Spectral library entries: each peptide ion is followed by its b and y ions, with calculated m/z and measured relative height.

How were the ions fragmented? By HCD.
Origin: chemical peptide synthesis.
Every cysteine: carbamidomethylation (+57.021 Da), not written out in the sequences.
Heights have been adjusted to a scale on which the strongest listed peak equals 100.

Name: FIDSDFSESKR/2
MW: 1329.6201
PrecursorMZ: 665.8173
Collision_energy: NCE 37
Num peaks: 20
175.119 38 y1
261.160 17 b2
303.214 5 y2
303.664 1 y5++
376.187 9 b3
377.198 5 y6++
390.246 20 y3
434.712 3 y7++
463.219 1 b4
478.228 4 y8++
519.289 8 y4
535.741 5 y9++
578.246 1 b5
592.283 2 y10++
606.321 28 y5
753.389 57 y6
868.416 17 y7
955.448 45 y8
1070.475 100 y9
1183.559 7 y10

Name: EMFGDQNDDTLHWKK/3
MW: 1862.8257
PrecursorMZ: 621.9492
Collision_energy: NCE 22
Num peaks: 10
147.113 3 y1
261.090 13 b2
406.742 3 y6++
464.256 2 y7++
521.769 2 y8++
578.791 13 y9++
642.820 15 y10++
700.334 19 y11++
728.844 100 y12++
802.379 89 y13++

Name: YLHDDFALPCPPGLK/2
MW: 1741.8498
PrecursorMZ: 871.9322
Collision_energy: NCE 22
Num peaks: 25
147.113 3 y1
260.197 1 y2
277.155 1 b2
414.214 21 b3
414.271 4 y4
511.324 29 y5
529.241 8 b4
644.267 10 b5
671.354 2 y6
733.858 100 y13++
768.407 77 y7
790.401 6 y14++
791.336 14 b6
798.879 2 b14++
862.373 24 b7
881.491 23 y8
952.528 17 y9
975.457 55 b8
1072.510 1 b9
1099.597 9 y10
1214.624 8 y11
1232.541 12 b10
1329.651 17 y12
1466.710 3 y13
1596.752 1 b14

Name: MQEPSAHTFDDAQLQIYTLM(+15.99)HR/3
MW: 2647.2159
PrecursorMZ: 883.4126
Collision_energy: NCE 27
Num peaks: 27
175.119 3 y1
260.106 18 b2
312.178 6 y2
389.149 13 b3
418.708 6 y6++
459.213 5 y3
475.250 3 y7++
539.279 6 y8++
572.297 2 y4
595.821 3 y9++
665.772 2 b12++
673.345 10 y5
729.801 18 b13++
786.343 15 b14++
836.408 43 y6
850.373 13 b15++
883.930 100 y14++
906.915 3 b16++
934.454 6 y15++
949.492 25 y7
1002.983 3 y16++
1077.551 20 y8
1130.544 21 y19++
1190.635 7 y9
1195.066 8 y20++
1330.537 7 b12
1458.595 7 b13

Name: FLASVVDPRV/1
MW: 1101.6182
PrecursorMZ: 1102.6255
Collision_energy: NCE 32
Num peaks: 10
261.160 1 b2
274.187 1 y2
332.197 1 b3
371.240 100 y3
419.229 1 b4
486.267 1 y4
518.297 1 b5
585.336 1 y5
732.393 1 b7
985.547 1 b9

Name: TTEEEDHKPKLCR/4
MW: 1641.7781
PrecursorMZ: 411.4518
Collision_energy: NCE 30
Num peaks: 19
203.103 66 b2
313.517 82 y7+++
335.150 8 y2
337.194 37 y5++
351.859 20 y8+++
394.873 14 y9+++
401.242 28 y6++
437.887 21 y10+++
448.234 23 y3
469.771 53 y7++
480.902 50 y11+++
514.584 100 y12+++
527.285 17 y8++
576.329 7 y4
591.806 43 y9++
656.327 94 y10++
673.381 54 y5
720.849 24 y11++
801.476 4 y6

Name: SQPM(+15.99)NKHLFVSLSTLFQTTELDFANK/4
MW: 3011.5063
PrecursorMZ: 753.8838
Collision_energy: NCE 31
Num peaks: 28
147.113 30 y1
216.098 100 b2
240.134 7 y4++
261.156 50 y2
313.151 7 b3
332.193 33 y3
420.195 4 b7++
476.737 7 b8++
479.261 43 y4
550.271 13 b9++
594.288 45 y5
599.805 12 b10++
616.322 5 b16+++
643.322 23 b11++
692.691 6 b18+++
699.864 18 b12++
707.372 63 y6
726.373 13 b19+++
743.380 42 b13++
793.903 37 b14++
836.415 57 y7
850.445 43 b15++
923.980 15 b16++
937.463 67 y8
952.467 10 b8
1038.510 68 y9
1166.569 17 y10
1313.637 8 y11

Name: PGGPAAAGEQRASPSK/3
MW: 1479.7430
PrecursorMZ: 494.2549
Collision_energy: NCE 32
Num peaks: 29
147.113 18 y1
155.081 38 b2
212.103 30 b3
234.145 4 y2
309.156 8 b4
331.198 21 y3
380.193 11 b5
387.217 14 y7++
418.230 6 y4
451.230 12 b6
480.249 7 y9++
489.267 3 y5
496.749 2 b11++
515.767 24 y10++
522.267 5 b7
532.268 3 b12++
551.286 31 y11++
575.784 14 b13++
586.805 21 y12++
635.331 39 y13++
663.842 46 y14++
667.826 8 b15++
692.352 100 y15++
773.426 5 y7
902.469 5 y8
959.490 24 y9
1030.528 19 y10
1101.565 11 y11
1172.602 3 y12